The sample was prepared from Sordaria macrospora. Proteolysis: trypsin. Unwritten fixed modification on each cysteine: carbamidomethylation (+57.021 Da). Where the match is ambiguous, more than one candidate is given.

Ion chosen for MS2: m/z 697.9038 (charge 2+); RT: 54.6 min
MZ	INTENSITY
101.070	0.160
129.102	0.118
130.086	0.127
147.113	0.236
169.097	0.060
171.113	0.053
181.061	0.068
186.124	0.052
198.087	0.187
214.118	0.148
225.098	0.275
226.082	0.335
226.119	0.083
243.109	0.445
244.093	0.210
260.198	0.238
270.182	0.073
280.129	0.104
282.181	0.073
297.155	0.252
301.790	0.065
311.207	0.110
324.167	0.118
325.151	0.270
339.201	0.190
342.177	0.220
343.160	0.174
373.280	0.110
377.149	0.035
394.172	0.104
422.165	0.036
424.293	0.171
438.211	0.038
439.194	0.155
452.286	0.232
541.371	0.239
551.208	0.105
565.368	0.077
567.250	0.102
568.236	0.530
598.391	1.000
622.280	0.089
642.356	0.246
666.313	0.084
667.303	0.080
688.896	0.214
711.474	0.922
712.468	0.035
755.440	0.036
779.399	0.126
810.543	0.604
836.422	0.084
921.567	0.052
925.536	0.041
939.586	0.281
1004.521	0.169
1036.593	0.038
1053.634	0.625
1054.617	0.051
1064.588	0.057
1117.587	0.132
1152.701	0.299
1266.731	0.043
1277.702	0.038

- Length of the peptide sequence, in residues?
  13 residues.

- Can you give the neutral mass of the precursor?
  Result 1393.793 Da; calc: (m/z − 1.00728) × 2.

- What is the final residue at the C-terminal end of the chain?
  Lysine, symbol K.

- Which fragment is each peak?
  147.113 = y1, 260.198 = y2, 373.280 = y3, 541.371 = y5, 598.391 = y6, 711.474 = y7, 810.543 = y8, 939.586 = y9, 1053.634 = y10, 1152.701 = y11, 1266.731 = y12, 243.109 = b2, 342.177 = b3, 129.102 = y1-H2O, 130.086 = y1-NH3, 225.098 = b2-H2O, 226.082 = b2-NH3, 324.167 = b3-H2O, 325.151 = b3-NH3, 438.211 = b4-H2O, 439.194 = b4-NH3, 567.250 = b5-H2O, 568.236 = b5-NH3, 666.313 = b6-H2O, 667.303 = b6-NH3, 779.399 = b7-H2O, 836.422 = b8-H2O, 1004.521 = b10-H2O, 101.070 = a1, 688.896 = precursor-H2O^2+, 169.097 = internal PA, 171.113 = internal IG, 186.124 = internal NV-CO, 214.118 = internal NV, 226.119 = internal GPA, 244.093 = internal NE, 270.182 = internal VIG, 282.181 = internal PAL, 339.201 = internal IGPA, 343.160 = internal VNE

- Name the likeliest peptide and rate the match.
  QNVNEVIGPALIK (almost certain, 99%)

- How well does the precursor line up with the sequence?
  Using the theoretical m/z of 697.9037, one obtains an error of +0.1 ppm.

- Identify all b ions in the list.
  b2 and b3.

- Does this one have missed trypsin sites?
  Zero missed sites.

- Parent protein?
  Enolase (SMACR_00379, A0A8S8ZQ61), residues 67 to 79.